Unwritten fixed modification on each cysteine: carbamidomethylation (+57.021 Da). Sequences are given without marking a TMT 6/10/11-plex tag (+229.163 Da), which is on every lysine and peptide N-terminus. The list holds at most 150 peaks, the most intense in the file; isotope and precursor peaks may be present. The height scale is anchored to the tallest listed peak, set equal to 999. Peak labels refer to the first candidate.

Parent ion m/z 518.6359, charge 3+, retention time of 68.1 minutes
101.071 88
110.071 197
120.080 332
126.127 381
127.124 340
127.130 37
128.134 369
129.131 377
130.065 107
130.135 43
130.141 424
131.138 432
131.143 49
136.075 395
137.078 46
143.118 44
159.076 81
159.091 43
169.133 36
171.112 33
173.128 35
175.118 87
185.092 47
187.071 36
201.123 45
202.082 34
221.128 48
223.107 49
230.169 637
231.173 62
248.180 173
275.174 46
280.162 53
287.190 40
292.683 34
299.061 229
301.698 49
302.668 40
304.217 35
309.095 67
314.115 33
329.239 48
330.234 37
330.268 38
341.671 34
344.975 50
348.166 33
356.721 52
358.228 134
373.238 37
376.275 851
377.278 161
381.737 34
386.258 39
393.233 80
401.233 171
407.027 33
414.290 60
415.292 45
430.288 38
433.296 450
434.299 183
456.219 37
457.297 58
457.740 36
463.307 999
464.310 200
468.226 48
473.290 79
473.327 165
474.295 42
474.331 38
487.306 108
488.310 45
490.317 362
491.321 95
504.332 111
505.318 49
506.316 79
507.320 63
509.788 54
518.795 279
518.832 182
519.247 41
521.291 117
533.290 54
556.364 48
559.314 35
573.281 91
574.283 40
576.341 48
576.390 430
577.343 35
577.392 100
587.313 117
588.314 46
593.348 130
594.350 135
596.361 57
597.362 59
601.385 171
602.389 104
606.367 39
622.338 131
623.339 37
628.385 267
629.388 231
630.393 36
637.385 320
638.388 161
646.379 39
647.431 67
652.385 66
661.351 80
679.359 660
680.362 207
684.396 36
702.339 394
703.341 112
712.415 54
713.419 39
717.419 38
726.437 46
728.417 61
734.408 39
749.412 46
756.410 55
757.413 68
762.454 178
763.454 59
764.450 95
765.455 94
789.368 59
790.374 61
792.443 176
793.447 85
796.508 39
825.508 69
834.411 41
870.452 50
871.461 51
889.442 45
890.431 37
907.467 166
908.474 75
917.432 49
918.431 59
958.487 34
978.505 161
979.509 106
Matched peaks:
imm(Q)	101.071
tag reporter	126.127
tag reporter	127.124
tag reporter	127.130
tag reporter	128.134
tag reporter	129.131
tag reporter	130.135
tag reporter	130.141
tag reporter	131.138
tag reporter	131.143
imm(Y)	136.075
imm(Y) isotope	137.078
whole tag	230.169
whole tag isotope	231.173
a1	330.234
b1	358.228
y1	376.275
y1 isotope	377.278
y2	463.307
y2 isotope	464.310
b2	521.291
y3	576.390
y3 isotope	577.392
b3	622.338
b3 isotope	623.339
y4	647.431
b4-18	661.351
b4	679.359
b4 isotope	680.362
y5	762.454
y5 isotope	763.454
a5	764.450
a5 isotope	765.455
b5	792.443
b5 isotope	793.447
b6	907.467
b6 isotope	908.474
b7	978.505
b7 isotope	979.509
Peptide candidates:
1. QYTGIN[Deamidated]AISK (0.99)
PTMs: deamidation on N6; Formula: C64[13C]8H118N14[15N]2O21; Theoretical neutral mass: 1552.8867 Da; Error: -0.5 ppm; Intensity explained: 49%; Protein match: Actin related protein 3 (ACTR3, A0ABI7YX96); Organism: Felis catus; Precursor neutral mass: 1552.886 Da

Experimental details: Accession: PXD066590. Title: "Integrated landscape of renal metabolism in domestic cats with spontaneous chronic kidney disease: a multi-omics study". The sample derives from Felis catus. Experimental condition: material: kidney cortex. Cleaved with trypsin. Source instrument: Orbitrap Fusion Lumos.